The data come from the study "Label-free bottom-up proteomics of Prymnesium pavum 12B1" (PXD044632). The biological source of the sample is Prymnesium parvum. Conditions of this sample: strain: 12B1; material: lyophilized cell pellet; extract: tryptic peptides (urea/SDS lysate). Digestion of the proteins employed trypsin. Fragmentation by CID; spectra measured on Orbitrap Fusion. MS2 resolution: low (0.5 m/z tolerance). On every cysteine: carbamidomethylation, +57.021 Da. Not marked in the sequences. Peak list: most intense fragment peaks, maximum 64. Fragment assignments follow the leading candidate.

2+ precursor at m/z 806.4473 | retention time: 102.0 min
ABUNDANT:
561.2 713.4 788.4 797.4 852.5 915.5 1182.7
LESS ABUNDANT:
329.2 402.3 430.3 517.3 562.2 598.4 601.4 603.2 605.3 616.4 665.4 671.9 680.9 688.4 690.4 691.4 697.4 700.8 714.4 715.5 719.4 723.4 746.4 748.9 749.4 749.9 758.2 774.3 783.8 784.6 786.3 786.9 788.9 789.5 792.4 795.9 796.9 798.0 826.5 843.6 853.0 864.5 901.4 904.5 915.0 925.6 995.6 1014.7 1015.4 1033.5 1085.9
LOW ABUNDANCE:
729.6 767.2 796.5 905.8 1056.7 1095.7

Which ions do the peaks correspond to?
a4 402.3; b4 430.3; y4 517.3; y5 616.4; y12²⁺ 671.9; b7 697.4; y6 715.5; y14²⁺ 749.9; y7-H2O 784.6; b8-H2O 792.4; precursor-H2O²⁺ 797.4; y8 915.5; y9 1014.7; b11 1095.7; y11 1182.7

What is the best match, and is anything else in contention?
LGVCPAVISVVCLPK
Conf.: 99%